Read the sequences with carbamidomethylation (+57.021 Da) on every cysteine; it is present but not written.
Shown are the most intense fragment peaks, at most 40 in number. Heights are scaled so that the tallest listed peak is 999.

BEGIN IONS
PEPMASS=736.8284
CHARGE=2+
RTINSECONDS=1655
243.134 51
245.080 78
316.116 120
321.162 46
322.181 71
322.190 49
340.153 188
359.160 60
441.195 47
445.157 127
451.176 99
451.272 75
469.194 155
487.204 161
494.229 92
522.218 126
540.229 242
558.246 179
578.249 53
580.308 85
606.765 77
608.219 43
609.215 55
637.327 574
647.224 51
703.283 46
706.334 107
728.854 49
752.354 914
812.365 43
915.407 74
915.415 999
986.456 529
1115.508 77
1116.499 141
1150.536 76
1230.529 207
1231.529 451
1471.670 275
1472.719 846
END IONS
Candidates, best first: {"EIDEAYDGELYR": "high, 99%"}
Theoretical neutral mass: 1471.6467 Da
Explained intensity: 61%
Cleavages seen: 8 of 11
Protein match: Holdfast attachment protein (hfaE, A0A0H3C9U6)
Residues: 184-195
Measured neutral mass: 1471.642 Da
Order not fixed by the main ion series: E1-I2, L10-R12
Assignments:
- 915.415: y7
- 752.354: y6
- 637.327: y5
- 986.456: y8
- 540.229: b5-H2O
- 1230.529: y10
- 340.153: b3-H2O
- 558.246: b5
- 487.204: b4
- 469.194: b4-H2O
- 316.116: internal DEA
- 580.308: y4
- 606.765: y10-H2O 2+
- 1115.508: y9
- 451.272: y3
- 243.134: b2
- 321.162: y2-NH3
- 703.283: b6-H2O

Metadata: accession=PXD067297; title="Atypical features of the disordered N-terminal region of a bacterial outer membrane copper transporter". The sample under study is from Caulobacter vibrioides NA1000. Sample details: strain: NA1000; medium: PYE. The protein sample was treated with trypsin for digestion. Which instrument? timsTOF Pro.